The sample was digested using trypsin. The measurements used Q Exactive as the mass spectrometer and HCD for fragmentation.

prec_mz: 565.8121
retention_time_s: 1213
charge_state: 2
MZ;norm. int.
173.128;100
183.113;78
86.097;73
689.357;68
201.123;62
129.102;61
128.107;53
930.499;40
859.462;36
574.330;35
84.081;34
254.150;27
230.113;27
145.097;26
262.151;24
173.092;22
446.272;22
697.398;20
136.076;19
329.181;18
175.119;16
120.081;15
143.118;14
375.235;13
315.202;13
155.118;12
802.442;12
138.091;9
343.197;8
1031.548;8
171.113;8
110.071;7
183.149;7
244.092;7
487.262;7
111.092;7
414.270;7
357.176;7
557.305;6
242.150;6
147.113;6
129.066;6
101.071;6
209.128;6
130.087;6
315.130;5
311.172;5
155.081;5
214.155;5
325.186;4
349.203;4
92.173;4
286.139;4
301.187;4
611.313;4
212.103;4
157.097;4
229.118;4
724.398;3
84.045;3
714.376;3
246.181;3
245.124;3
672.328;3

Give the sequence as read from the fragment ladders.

In neutral form, the 2+ precursor at m/z 565.8121 has a mass of 1129.610 Da.

The y-ion series, read from the C-terminus, with a start of 19.018 (water plus a proton):
y1 175.119: +156.101 = R
y2 262.151: +87.032 = S
y3 375.235: +113.084 = L/I
y4 446.272: +71.037 = A
y5 574.330: +128.058 = Q
y6 689.357: +115.027 = D
y7 802.442: +113.085 = L/I
y8 859.462: +57.020 = G
y9 930.499: +71.037 = A
y10 1031.548: +101.049 = T
From the last y ion to the whole peptide (MH+): 99.07 = V

b fragments, read from the N-terminus, starting with one proton (1.007):
b2 201.123: +200.116 = possibly L/I + S, or T + V
b ion 329.181: +128.058 = possibly Q, or A + G

Matched peptide: VTAGIDQAISR. Calculated mass: 1129.609 Da. These steps cannot tell L from I.

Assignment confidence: 0.99
Matched peaks: 175.119 y1; 262.151 y2; 375.235 y3; 446.272 y4; 574.330 y5; 689.357 y6; 802.442 y7; 859.462 y8; 930.499 y9; 1031.548 y10; 201.123 b2; 329.181 b4; 245.124 y2-NH3; 672.328 y6-NH3; 183.113 b2-H2O; 254.150 b3-H2O; 311.172 b4-H2O; 173.128 a2; 301.187 a4; 129.066 internal AG; 143.118 internal GI-CO; 145.097 internal TA-CO; 155.081 internal TA-H2O; 171.113 internal GI; 173.092 internal TA; 212.103 internal TAG-H2O; 229.118 internal ID; 230.113 internal TAG; 242.150 internal AGI; 244.092 internal DQ; 286.139 internal GID; 315.130 internal DQA; 343.197 internal TAGI; 357.176 internal IDQ; 84.045 Q-NH3 immonium; 86.097 L/I immonium; 101.071 Q immonium